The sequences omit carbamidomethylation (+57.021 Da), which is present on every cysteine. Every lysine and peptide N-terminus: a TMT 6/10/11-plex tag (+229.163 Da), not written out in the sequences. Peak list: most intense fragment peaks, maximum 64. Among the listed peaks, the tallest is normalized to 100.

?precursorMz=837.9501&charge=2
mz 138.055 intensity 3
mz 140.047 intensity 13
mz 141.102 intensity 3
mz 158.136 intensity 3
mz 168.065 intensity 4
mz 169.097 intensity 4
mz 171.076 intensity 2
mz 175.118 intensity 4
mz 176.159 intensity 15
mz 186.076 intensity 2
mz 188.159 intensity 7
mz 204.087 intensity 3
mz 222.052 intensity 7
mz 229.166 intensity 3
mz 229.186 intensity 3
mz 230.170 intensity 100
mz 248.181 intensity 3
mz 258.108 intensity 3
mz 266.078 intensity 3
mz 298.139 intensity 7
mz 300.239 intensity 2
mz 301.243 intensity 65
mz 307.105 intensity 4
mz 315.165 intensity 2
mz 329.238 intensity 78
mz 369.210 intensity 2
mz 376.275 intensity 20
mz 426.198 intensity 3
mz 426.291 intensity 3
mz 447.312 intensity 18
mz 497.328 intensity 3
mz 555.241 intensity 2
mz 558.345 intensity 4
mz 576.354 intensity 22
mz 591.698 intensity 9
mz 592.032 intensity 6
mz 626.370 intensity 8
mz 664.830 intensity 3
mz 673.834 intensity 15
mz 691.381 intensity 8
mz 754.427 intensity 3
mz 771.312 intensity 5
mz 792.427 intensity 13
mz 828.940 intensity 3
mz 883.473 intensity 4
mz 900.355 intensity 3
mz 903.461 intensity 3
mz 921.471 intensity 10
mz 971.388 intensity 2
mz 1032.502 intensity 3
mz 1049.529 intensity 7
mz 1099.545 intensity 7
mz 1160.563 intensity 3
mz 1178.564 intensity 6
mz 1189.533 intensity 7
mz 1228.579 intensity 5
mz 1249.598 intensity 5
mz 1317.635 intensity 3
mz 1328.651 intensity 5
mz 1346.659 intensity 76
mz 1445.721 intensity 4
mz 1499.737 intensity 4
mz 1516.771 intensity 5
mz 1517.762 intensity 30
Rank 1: VPAEQETDEAK (secure)
PTMs: only the fixed ones; Precursor error: -1.3 ppm; Explained intensity: 76%; Backbone bonds with an ion: 10 of 10; Protein match: Titin-like (NEMVEDRAFT_v1g198679, A7RL36); Residues: 911-921; Precursor neutral mass: 1673.886 Da
Interpreted peaks:
y1: 376.275
y2: 447.312
y3: 576.354
y4: 691.381
y5: 792.427
y6: 921.471
y7: 1049.529
y8: 1178.564
y9: 1249.598
y10: 1346.659
y10^2: 673.834
b1: 329.238
b2: 426.291
b3: 497.328
b4: 626.370
b5: 754.427
b6: 883.473
b8: 1099.545
b9: 1228.579
y3-18: 558.345
y6-18: 903.461
y7-17: 1032.502
y8-18: 1160.563
y10-18: 1328.651
y10-18^2: 664.830
a1: 301.243
precursor-18^2: 828.940
int(PA-28): 141.102
int(PA): 169.097
int(EQ): 258.108
int(PAE): 298.139
int(PAEQ): 426.198
int(PAEQE): 555.241
whole tag: 230.170

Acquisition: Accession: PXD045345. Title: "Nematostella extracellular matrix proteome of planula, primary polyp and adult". Origin (species): Nematostella vectensis. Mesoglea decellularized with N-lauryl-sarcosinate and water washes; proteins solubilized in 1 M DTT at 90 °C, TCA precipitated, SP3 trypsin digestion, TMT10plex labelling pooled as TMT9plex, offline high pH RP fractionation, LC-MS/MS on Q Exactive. Experimental condition: material: decellularized mesoglea (extracellular matrix). The proteins underwent trypsin digestion. Data acquired on Q Exactive.